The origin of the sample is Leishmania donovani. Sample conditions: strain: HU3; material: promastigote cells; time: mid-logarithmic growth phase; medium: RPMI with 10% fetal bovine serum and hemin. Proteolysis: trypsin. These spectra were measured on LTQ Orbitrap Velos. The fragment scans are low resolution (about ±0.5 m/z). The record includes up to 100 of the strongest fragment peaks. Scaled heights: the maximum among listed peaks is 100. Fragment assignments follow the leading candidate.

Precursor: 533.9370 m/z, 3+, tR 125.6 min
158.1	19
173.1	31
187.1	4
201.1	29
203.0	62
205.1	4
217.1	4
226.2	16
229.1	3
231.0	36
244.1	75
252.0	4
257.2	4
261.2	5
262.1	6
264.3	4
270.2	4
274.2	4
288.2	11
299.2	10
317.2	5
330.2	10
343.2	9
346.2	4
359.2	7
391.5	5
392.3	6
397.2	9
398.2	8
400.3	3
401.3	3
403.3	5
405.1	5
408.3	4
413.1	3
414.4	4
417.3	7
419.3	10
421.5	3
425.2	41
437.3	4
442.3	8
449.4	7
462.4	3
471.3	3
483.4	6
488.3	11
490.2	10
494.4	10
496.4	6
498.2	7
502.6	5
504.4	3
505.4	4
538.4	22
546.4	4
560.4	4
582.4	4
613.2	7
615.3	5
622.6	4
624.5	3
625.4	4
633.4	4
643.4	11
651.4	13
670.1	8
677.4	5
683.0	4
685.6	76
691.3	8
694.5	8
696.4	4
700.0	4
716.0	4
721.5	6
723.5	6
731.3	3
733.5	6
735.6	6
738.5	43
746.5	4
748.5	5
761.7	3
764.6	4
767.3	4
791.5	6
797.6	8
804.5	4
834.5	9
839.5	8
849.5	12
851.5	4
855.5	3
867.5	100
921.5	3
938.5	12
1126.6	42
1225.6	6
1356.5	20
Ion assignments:
685.6 y13++
244.1 y2
203.0 a2
231.0 b2
1356.5 b13
226.2 y2-H2O
288.2 b3
490.2 a5 or y14+++
359.2 y3
615.3 b6-H2O
633.4 b6
767.3 y7
746.5 b7
696.4 y6
First choice: MVGMVDISASLHDPK
Match probability: 99%
Calculated mass: 1598.7796 Da | Precursor error: +5.9 ppm | Intensity explained: 30% | Cleavages seen: 8 of 14 | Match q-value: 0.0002 | Observed mass: 1598.789 Da